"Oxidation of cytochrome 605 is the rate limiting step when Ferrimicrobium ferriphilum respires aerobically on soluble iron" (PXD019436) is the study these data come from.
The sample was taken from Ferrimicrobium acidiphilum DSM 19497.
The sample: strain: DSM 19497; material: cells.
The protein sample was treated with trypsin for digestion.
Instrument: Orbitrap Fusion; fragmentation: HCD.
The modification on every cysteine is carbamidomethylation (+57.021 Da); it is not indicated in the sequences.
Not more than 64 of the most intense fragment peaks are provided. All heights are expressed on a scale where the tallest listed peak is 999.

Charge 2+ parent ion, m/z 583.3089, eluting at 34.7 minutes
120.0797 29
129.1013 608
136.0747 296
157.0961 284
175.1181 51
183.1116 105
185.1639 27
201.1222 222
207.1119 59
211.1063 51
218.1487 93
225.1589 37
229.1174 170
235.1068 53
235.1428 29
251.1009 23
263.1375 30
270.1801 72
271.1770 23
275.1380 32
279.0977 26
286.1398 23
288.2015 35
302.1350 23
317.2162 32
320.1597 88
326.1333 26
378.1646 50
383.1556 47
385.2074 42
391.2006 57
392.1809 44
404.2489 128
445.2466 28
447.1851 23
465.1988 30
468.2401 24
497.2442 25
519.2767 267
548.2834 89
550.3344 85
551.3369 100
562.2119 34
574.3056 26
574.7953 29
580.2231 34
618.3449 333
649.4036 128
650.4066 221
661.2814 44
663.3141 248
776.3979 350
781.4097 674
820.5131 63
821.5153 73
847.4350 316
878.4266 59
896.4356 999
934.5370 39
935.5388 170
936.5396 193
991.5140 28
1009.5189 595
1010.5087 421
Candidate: GVLDYVDSVAK, probability 99%
Modifications: none
Theoretical neutral mass: 1164.6027 Da
Precursor mass error: +0.5 ppm
Share of listed intensity explained: 60%
Protein: HTH-type transcriptional activator CmpR (cmpR1, A0A0D8FX75)
Species: Ferrimicrobium acidiphilum
Precursor neutral mass: 1164.603 Da
Explained peaks:
  896.4356 y8+
  781.4097 y7+
  129.1013 a2+
  1009.5189 y9+
  618.3449 y6+
  136.0747 Imm-Y
  157.0961 b2+
  519.2767 y5+
  201.1222 y2-NH3+
  229.1174 internal LD
  404.2489 y4+
  218.1487 y2+
  270.1801 b3+
  878.4266 y8-H2O+
  378.1646 internal DYV
  392.1809 internal LDY
  385.2074 b4+
  317.2162 y3+
  263.1375 internal YV
  465.1988 internal YVDS
  574.7953 prec-NH3++
  235.1428 internal YV-CO
  991.5140 y9-H2O+
  574.3056 prec-H2O++
  279.0977 internal DY
  251.1009 internal DY-CO
  302.1350 internal VDS
Looks chimeric with: GVYAIDEMLR [z=2] - y1+ 175.1181, y2+ 288.2015, b3+ 320.1597, y4+ 548.2834, y5+ 663.3141, y6+ 776.3979, y7+ 847.4350